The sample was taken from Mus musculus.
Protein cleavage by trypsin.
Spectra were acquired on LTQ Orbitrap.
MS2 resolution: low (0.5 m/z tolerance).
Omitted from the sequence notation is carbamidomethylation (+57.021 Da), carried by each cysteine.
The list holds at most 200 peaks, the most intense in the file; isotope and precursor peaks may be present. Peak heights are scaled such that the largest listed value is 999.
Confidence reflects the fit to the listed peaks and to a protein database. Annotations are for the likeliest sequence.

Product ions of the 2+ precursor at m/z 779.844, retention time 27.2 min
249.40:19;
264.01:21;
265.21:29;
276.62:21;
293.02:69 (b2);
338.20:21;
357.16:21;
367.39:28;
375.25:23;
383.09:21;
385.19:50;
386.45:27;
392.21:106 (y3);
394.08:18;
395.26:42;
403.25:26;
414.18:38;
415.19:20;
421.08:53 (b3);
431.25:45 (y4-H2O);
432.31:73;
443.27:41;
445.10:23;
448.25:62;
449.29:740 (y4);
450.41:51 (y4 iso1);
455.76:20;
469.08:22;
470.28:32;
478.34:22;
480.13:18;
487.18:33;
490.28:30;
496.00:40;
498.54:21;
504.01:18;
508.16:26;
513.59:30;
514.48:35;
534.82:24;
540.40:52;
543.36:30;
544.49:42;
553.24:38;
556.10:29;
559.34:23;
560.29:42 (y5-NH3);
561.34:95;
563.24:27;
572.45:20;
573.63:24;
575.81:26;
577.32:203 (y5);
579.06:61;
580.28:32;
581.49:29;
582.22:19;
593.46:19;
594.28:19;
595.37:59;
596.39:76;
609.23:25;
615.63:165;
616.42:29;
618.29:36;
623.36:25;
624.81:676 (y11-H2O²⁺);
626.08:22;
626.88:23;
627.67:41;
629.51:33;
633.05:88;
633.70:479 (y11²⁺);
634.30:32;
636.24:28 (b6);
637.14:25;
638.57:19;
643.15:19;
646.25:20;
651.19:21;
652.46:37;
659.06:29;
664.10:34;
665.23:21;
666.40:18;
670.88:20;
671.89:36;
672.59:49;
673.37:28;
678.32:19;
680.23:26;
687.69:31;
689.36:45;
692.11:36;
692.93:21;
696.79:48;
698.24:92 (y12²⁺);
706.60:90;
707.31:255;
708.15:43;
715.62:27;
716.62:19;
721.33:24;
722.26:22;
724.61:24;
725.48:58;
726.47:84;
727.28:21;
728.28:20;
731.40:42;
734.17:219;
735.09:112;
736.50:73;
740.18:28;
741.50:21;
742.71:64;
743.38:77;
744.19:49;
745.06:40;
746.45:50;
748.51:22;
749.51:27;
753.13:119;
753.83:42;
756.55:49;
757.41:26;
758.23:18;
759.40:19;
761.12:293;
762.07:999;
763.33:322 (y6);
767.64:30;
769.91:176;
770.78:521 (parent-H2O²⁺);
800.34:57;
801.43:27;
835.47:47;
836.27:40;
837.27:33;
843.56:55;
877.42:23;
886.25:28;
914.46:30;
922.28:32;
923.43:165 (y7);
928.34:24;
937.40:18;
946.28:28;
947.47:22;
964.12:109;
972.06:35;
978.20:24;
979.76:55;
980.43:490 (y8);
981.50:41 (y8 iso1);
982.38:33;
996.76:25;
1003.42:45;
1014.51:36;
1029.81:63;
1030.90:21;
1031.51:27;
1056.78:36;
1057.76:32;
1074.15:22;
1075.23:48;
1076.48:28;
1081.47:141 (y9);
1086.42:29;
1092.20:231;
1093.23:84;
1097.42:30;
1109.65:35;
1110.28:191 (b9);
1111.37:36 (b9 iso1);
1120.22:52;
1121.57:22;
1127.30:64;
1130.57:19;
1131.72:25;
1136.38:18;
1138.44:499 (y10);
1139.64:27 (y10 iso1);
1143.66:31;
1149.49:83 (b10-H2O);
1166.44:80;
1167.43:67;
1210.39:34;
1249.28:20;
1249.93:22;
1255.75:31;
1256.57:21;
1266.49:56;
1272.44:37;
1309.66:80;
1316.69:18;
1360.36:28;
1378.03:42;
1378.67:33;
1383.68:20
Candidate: YEQGTGCWQGPNR[+6.0201]
ID confidence: near certain
PTMs: a heavy SILAC label on R13 | Explained intensity: 38% | Bonds covered: 10 of 12 | From protein: Glucosidase 2 subunit beta (Prkcsh, O08795) | Location: 458-470 | Protein's organism: Mus musculus | Residues whose order the peaks leave open: P11-R13